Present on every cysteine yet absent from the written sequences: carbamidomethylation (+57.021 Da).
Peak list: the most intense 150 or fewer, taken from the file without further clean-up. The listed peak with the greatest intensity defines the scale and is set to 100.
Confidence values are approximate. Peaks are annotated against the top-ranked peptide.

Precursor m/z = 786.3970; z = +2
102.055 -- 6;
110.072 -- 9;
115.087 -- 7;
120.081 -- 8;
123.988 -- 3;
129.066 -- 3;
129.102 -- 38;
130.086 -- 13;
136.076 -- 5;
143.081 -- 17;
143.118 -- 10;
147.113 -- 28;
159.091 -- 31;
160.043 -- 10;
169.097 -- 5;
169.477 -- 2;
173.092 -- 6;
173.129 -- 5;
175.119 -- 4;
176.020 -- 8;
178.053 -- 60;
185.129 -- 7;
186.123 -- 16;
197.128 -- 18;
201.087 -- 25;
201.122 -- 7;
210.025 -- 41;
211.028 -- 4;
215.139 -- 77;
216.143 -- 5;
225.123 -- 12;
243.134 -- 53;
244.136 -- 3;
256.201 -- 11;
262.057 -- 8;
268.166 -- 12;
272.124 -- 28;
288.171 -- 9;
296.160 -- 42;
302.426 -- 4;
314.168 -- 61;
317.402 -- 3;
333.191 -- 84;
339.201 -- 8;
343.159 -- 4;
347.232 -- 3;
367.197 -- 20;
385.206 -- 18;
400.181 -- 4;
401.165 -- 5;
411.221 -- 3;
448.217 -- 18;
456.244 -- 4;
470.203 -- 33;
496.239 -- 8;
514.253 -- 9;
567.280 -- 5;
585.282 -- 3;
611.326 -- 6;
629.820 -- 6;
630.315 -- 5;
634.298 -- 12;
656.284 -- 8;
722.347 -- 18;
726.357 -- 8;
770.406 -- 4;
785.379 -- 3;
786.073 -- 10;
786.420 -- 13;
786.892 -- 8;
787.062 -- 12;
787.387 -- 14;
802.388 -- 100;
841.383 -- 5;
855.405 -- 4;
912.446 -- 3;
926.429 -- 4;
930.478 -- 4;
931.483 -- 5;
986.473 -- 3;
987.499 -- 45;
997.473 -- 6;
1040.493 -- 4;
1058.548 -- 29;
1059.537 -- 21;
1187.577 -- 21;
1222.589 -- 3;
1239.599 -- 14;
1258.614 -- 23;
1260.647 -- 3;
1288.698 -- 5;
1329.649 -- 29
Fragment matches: 102.055 a1, 115.087 internal-AA-28, 129.066 internal-AG, 129.102 y1-18, 130.086 y1-17, 143.081 internal-AA, 147.113 y1, 159.091 W immonium, 169.097 internal-PA, 173.092 internal-AE-28, 185.129 internal-LA, 186.123 internal-GK, 201.087 internal-AE, 215.139 a2, 216.143 a2 isotope, 225.123 b2-18, 243.134 b2, 244.136 b2 isotope, 272.124 internal-AAE, 296.160 b3-18, 314.168 b3, 333.191 y2, 343.159 internal-AAEA, 367.197 b4-18, 385.206 b4, 448.217 y3, 470.203 internal-PAWD, 496.239 b5-18, 514.253 b5, 567.280 b6-18, 585.282 b6, 629.820 y11(2+), 634.298 y4, 656.284 internal-PAWDW, 770.406 b8, 802.388 y6, 930.478 y7, 987.499 y8, 1058.548 y9, 1187.577 y10, 1222.589 b12-17, 1239.599 b12, 1258.614 y11, 1329.649 y12
Match: ELAAEAGKPAWDWK
P(correct): 99%
Competing matches: n/a
Modifications: none | Calculated monoisotopic mass: 1570.7780 Da | Precursor mass error: +0.9 ppm | Residues whose order the peaks leave open: E1-L2, P9-A10

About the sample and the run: The digest was prepared with trypsin. Instrument for these spectra: Orbitrap Fusion. Fragment peaks have been charge-reduced to 1+ wherever their charge could be determined.